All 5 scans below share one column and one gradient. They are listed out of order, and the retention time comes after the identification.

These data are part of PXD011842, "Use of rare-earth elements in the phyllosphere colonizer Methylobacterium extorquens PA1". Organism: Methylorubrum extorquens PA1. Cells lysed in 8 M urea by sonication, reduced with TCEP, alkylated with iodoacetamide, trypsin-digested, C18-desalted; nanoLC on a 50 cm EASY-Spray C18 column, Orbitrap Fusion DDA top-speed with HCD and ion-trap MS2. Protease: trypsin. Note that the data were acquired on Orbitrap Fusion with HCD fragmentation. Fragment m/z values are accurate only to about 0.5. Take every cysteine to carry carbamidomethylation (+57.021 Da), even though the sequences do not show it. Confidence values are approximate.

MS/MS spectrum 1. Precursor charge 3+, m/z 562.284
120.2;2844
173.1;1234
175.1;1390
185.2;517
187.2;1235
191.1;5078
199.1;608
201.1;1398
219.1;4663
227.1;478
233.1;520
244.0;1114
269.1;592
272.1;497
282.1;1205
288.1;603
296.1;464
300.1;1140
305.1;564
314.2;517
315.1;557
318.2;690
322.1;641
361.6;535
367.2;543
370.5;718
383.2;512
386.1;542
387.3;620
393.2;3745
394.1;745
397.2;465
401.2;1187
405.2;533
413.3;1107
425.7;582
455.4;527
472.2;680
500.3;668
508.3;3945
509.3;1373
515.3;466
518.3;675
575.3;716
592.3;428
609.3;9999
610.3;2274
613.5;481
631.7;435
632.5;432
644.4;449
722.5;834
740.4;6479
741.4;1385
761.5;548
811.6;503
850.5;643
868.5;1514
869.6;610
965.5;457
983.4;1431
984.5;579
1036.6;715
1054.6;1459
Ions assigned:
120.2: Imm-F
175.1: y1
191.1: a2
201.1: b2-H2O
219.1: b2
318.2: b3
322.1: y2
387.3: b4-H2O
393.2: y3
394.1: y3+i
405.2: b4
500.3: b5-H2O
508.3: y4
509.3: y4+i
518.3: b5
592.3: y5-NH3
609.3: y5
610.3: y5+i
613.5: b6-H2O
740.4: y6
741.4: y6+i
868.5: y8
869.6: y8+i
983.4: y9
984.5: y9+i
1054.6: y10
Best candidate: AFVSLLADGAMTDAFR 99%
Recorded at 92.5 min

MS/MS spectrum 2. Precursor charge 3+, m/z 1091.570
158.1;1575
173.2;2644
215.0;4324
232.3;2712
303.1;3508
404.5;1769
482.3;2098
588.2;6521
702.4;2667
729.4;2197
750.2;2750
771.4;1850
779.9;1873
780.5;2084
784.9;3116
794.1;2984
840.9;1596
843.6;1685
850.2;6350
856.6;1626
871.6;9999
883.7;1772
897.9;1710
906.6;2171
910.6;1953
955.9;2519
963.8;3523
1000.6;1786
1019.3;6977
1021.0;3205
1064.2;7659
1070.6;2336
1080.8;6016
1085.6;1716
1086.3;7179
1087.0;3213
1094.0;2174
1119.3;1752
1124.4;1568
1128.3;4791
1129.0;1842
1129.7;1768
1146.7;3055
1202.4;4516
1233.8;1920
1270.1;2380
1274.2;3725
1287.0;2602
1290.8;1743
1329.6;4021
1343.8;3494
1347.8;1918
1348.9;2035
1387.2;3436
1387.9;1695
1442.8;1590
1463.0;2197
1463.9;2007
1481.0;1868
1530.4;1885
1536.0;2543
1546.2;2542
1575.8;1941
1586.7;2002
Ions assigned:
158.1: y1-NH3 or b3^2
215.0: b2
232.3: y2
303.1: y3
482.3: b5-H2O
588.2: y6
840.9: b14-H2O^2
850.2: b14^2
856.6: b8
871.6: y9
906.6: b15^2
963.8: b16^2
1000.6: y10-H2O
1021.0: b17^2
1064.2: b18^2
1085.6: prec-H2O^3
1119.3: b19-H2O^2
1128.3: b19^2
1129.7: y11-NH3
1146.7: y11
1233.8: y12
1287.0: b22^2
1347.8: y13
1348.9: y13+i
1387.2: y24^2
Best candidate: LTVDAVKEREEWELLNNSQFGLLGEVAGR 99%
Recorded at 88.7 min

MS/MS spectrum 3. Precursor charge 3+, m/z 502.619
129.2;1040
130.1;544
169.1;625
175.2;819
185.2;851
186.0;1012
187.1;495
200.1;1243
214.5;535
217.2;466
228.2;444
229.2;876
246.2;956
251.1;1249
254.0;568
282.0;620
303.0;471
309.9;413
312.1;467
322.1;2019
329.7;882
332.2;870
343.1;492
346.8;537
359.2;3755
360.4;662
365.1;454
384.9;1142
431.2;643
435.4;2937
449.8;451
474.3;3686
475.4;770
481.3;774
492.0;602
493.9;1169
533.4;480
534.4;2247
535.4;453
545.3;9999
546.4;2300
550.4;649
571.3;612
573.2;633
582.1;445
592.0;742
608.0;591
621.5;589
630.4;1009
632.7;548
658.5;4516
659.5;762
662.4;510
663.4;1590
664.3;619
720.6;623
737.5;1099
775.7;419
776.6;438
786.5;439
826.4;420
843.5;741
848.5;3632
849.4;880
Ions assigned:
175.2: y1
228.2: y2-H2O
229.2: y2-NH3
246.2: y2
251.1: b2
322.1: b3
329.7: y6^2
332.2: b6^2
359.2: y3
384.9: y7-H2O^2
435.4: b4
474.3: y4
475.4: y4+i
481.3: b9^2
534.4: b5
535.4: b5+i
545.3: y5
546.4: y5+i
658.5: y6
659.5: y6+i
663.4: b6
664.3: b6+i
720.6: b7
786.5: y7
843.5: y8
848.5: b8
849.4: b8+i
Best candidate: LHAIVEGQIADIAR 99%
Recorded at 52.1 min

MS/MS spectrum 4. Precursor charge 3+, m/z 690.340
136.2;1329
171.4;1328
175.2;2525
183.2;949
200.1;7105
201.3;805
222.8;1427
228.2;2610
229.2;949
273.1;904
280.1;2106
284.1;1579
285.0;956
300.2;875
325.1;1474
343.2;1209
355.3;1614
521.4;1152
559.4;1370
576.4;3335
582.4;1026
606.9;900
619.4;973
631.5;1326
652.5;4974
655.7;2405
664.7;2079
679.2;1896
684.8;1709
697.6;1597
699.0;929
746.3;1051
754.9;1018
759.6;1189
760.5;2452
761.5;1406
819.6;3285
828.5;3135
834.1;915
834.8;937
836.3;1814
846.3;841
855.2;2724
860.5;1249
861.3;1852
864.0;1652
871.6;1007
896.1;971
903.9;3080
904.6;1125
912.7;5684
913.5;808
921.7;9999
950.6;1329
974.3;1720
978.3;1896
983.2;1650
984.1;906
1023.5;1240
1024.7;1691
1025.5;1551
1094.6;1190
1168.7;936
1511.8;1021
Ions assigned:
136.2: Imm-Y
175.2: y1
200.1: a2
222.8: y3^2
228.2: b2
325.1: b3-H2O
343.2: b3
559.4: y4
576.4: y14^3
652.5: y16^3
697.6: y11^2
754.9: y12^2
819.6: y13-H2O^2
828.5: y13^2
860.5: b8
864.0: y14^2
912.7: y15-H2O^2
921.7: y15^2
978.3: y16^2
1023.5: b9
Best candidate: NLDAFDALYRESDDLRR 99%
Recorded at 67.6 min

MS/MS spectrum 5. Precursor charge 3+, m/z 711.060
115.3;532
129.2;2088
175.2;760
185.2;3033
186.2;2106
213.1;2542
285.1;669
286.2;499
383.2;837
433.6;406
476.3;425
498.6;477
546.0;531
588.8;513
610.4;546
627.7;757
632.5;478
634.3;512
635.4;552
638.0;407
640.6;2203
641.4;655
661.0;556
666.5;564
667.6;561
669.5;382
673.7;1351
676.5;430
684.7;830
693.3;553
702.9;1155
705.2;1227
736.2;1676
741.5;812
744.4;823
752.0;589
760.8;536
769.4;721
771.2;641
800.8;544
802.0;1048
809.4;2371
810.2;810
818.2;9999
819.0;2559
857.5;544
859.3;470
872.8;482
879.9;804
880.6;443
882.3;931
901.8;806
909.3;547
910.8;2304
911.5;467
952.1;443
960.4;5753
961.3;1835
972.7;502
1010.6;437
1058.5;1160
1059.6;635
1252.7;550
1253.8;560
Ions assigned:
175.2: y1
185.2: a2
213.1: b2
383.2: b8^2
638.0: b13^2
640.6: y19^3
666.5: b14^2
673.7: y20^3
684.7: y13^2
705.2: prec-H2O^3
769.4: y15^2
809.4: y16-NH3^2 or y16-H2O^2
818.2: y16^2
857.5: y8
882.3: y17^2
901.8: y18-H2O^2 or y18-NH3^2
910.8: y18^2
960.4: y19^2
1058.5: y10
1059.6: y10+i
1252.7: y12
Best candidate: LVVGKPGLDGHSNGAEQIALR 99%
Recorded at 44.1 min